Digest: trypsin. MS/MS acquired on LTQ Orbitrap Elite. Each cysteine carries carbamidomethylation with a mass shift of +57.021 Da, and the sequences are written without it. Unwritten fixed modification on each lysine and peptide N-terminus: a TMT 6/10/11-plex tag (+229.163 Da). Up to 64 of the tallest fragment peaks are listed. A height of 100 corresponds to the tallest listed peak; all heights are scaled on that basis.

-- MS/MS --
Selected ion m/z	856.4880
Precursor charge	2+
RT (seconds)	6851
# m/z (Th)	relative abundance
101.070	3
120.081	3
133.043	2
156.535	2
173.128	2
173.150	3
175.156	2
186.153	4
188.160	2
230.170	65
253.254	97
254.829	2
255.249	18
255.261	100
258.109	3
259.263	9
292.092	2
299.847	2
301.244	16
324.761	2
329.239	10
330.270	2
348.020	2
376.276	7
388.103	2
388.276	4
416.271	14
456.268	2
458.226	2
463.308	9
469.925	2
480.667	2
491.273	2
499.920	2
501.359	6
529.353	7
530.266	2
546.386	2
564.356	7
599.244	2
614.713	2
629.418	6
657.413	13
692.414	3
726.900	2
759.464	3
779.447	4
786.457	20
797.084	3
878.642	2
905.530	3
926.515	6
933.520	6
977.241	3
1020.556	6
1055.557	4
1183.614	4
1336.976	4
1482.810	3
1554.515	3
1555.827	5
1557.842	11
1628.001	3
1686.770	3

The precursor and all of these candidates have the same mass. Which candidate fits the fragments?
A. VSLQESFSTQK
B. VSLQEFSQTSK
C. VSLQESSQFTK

Answer: B, VSLQEFSQTSK.

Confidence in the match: 99%
Marked peaks:
101.070 → imm Q
120.081 → imm F
230.170 → cleaved tag
301.244 → a(1)
329.239 → b(1)
376.276 → y(1)
388.276 → a(2)
416.271 → b(2)
458.226 → int(SLQE)
463.308 → y(2)
501.359 → a(3)
529.353 → b(3)
564.356 → y(3)
629.418 → a(4)
657.413 → b(4)
692.414 → y(4)
779.447 → y(5)
786.457 → b(5)
905.530 → a(6)
926.515 → y(6)
933.520 → b(6)
1020.556 → b(7)
1055.557 → y(7)
1183.614 → y(8)